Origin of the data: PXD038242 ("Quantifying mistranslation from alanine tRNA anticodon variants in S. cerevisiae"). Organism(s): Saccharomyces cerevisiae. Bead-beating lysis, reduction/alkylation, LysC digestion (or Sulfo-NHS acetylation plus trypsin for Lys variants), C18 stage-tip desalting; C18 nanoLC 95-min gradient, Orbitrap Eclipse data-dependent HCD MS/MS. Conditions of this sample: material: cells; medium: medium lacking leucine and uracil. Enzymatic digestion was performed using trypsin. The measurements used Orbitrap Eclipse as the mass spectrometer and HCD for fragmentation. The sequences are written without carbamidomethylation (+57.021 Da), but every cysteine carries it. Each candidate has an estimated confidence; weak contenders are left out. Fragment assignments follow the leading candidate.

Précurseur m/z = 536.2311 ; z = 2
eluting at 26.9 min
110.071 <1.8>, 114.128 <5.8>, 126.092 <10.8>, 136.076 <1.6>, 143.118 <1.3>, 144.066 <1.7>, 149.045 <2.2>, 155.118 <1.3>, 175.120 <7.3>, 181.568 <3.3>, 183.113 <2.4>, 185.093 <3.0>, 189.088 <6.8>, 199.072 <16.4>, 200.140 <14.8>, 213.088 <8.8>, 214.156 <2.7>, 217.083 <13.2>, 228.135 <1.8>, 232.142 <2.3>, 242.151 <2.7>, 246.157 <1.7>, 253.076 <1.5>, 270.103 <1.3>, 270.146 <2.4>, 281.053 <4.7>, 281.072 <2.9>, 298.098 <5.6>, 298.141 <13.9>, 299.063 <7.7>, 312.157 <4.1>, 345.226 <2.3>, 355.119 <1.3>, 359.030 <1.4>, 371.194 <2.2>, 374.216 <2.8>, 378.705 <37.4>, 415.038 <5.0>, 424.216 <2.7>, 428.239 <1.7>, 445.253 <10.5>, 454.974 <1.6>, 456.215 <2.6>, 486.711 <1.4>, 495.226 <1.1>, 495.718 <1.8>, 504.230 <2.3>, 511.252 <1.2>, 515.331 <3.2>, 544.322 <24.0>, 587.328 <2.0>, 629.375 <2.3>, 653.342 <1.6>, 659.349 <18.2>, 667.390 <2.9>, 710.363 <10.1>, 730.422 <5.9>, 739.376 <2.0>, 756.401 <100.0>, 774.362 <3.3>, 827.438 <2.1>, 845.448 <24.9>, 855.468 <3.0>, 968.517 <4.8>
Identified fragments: y_1 +R 175.120; y_6 774.362; y_7^2 +H 456.215; b_2 +CH 298.098; b_3 +G 355.119; y_5-CH4SO 653.342; y_6-CH4SO 710.363; y_7-CH4SO^2 424.216; a_2 270.103; precursor-CH4SO^2 504.230; imm. H 110.071
First choice: CHGFTFM(ox)R (0.90)
Formula: C46H66N14O12S2
Monoisotopic mass: 1070.4426 Da
Precursor mass error: +4.7 ppm
Organism: Saccharomyces cerevisiae
Measured neutral mass: 1070.448 Da
Order not shown by the fragments: F4-M7
Apparently also in the isolation window: DTVPDVAQAR, charge 2, m/z 536.28; its peaks: b_2 217.083; y_2 246.157; y_3 374.216; y_4 445.253; y_5 544.322; y_6 659.349; y_7 756.401; y_8 855.468